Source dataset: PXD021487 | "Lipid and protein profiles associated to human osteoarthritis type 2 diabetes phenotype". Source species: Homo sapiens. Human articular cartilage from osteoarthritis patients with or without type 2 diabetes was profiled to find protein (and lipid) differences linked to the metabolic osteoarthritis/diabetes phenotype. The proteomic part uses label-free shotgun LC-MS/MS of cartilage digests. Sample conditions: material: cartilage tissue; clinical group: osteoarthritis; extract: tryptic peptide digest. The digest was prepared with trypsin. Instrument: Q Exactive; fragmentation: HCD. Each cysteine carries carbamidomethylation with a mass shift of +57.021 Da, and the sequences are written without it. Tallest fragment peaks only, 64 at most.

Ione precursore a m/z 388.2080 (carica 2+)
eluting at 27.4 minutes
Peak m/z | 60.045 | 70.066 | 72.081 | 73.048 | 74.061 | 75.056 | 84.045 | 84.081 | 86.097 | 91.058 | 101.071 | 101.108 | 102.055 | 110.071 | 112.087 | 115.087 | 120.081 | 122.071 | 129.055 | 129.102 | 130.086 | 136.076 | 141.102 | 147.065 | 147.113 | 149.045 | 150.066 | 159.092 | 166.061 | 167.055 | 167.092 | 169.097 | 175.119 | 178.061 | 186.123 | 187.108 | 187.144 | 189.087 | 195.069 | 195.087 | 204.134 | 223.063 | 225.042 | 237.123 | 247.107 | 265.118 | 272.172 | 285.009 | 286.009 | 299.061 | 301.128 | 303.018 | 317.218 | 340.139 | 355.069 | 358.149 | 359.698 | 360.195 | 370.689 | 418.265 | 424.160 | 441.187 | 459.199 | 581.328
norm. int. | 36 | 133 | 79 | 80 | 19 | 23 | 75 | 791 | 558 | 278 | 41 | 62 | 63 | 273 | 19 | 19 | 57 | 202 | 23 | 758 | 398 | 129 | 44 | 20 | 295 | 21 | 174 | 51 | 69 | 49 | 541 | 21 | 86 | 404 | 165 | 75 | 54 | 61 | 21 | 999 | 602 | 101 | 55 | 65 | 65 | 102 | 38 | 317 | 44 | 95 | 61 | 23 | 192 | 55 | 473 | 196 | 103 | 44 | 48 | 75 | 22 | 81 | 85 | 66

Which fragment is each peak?
74.06 immonium T, 84.08 immonium K-NH3, 86.10 immonium L/I, 101.11 immonium K, 110.07 immonium H, 129.10 y1-H2O, 130.09 y1-NH3, 136.08 immonium Y, 147.11 y1, 167.09 a2, 186.12 y2-H2O, 187.11 y2-NH3, 195.09 b2, 204.13 y2, 237.12 internal YT-CO, 247.11 internal YT-H2O, 265.12 internal YT, 301.13 internal HY, 317.22 y3, 340.14 b3-H2O, 358.15 b3, 359.70 y6²⁺, 418.27 y4, 441.19 b4-H2O, 459.20 b4, 581.33 y5

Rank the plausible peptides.
1. GHYTIGK | 0.99

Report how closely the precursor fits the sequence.
The calculated value is m/z 388.2085, and the resulting error is -1.3 ppm.

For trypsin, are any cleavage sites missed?
Missed cleavages: none.

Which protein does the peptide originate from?
Tubulin alpha-1A chain (TUBA1A, Q71U36), residues 106 to 112 (shared; other genes: 6).

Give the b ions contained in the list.
b2, b3 and b4.